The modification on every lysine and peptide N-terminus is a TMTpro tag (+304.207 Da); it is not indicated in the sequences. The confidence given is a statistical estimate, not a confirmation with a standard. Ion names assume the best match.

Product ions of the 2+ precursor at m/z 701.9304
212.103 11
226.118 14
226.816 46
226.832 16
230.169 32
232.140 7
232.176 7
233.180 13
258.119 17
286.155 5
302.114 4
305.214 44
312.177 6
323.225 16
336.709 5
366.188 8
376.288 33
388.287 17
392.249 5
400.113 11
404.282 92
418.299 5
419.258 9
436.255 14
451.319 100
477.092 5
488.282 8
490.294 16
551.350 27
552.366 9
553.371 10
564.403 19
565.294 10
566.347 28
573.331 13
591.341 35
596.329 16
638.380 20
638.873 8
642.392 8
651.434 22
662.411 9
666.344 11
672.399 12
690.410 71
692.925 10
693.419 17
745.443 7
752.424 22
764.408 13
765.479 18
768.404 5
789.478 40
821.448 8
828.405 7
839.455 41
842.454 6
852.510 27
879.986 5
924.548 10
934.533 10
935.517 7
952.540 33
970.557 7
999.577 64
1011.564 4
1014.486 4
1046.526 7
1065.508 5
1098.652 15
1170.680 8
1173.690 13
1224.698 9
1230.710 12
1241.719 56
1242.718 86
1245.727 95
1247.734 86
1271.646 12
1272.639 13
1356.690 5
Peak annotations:
- 451.32: y1
- 564.40: y2
- 651.43: y3
- 765.48: y4
- 852.51: y5
- 999.58: y6
- 404.28: b1
- 551.35: b2
- 638.38: b3
- 752.42: b4
- 839.46: b5
- 952.54: b6
- 821.45: b5-H2O
- 934.53: b6-H2O
- 935.52: b6-NH3
- 376.29: a1
- 924.55: a6
- 692.93: precursor-H2O^2+
- 693.42: precursor-NH3^2+
- 305.21: tag ion
Putative peptide: VFSNSIK
P(correct): 0.99
Mods: only the fixed ones
Monoisotopic mass: 1401.8477 Da
Mass error: -1.0 ppm
Matched intensity: 37%
Source protein: Putative methyltransferase (Bd0926, Q6MPD1)
Location: 330-336
Protein's organism: Bdellovibrio bacteriovorus
Neutral mass: 1401.846 Da
Residues whose order the peaks leave open: none

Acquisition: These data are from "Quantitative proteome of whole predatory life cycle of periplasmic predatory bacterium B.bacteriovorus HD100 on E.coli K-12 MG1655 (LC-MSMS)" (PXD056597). Organism of origin: Bdellovibrio bacteriovorus HD100. The sample: strain: HD100 and K-12 MG1655; material: cell pellet; genotype: wild type; medium: Ca/HEPES buffer. Proteolysis was carried out with trypsin. MS/MS acquired on Orbitrap Fusion Lumos.